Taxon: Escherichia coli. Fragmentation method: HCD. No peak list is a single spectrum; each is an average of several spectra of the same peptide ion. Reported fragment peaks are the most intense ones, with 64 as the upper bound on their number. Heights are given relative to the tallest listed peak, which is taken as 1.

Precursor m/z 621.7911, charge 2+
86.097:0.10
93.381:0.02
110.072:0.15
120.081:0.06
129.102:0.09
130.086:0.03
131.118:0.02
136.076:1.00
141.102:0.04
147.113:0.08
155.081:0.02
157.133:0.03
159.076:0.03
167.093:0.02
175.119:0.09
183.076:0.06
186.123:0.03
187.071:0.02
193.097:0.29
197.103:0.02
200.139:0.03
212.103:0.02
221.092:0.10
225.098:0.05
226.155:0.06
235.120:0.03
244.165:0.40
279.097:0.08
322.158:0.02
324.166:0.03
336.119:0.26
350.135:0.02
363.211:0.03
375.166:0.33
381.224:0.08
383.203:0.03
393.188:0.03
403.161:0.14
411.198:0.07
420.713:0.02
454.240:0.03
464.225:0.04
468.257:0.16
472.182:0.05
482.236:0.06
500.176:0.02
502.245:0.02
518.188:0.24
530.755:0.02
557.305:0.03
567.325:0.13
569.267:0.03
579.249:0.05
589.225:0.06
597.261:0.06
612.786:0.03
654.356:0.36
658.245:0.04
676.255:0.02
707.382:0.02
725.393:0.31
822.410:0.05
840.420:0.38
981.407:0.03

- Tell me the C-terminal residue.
  It is lysine (K).

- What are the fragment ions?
  147.113 (y1), 244.165 (y2), 381.224 (y3), 468.257 (y4), 567.325 (y5), 654.356 (y6), 725.393 (y7), 840.420 (y8), 420.713 (y8++), 502.245 (y9++), 530.755 (y10++), 183.076 (b2), 403.161 (b4), 518.188 (b5), 589.225 (b6), 676.255 (b7), 129.102 (y1-H2O), 130.086 (y1-NH3), 226.155 (y2-H2O), 363.211 (y3-H2O), 707.382 (y7-H2O), 822.410 (y8-H2O), 500.176 (b5-H2O), 658.245 (b7-H2O), 981.407 (b10-H2O), 155.081 (a2), 212.103 (a3), 375.166 (a4), 612.786 (p-H2O++), 159.076 (int. AS), 187.071 (int. DA), 193.097 (int. GY-CO), 197.103 (int. SH-CO), 221.092 (int. GY), 225.098 (int. SH), 235.120 (int. HP), 279.097 (int. YD), 324.166 (int. VSH), 336.119 (int. GYD), 350.135 (int. YDA), 411.198 (int. SVSH), 110.072 (imm H), 136.076 (imm Y)

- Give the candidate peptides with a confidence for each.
  Q(-17.03)AGYDASVSHPK (prob. 99%)

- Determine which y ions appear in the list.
  y1, y2, y3, y4, y5, y6, y7, y8, y9 and y10.

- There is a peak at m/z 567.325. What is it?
  It is y5 at m/z 567.325: the last 5 residues (VSHPK), charge 1+.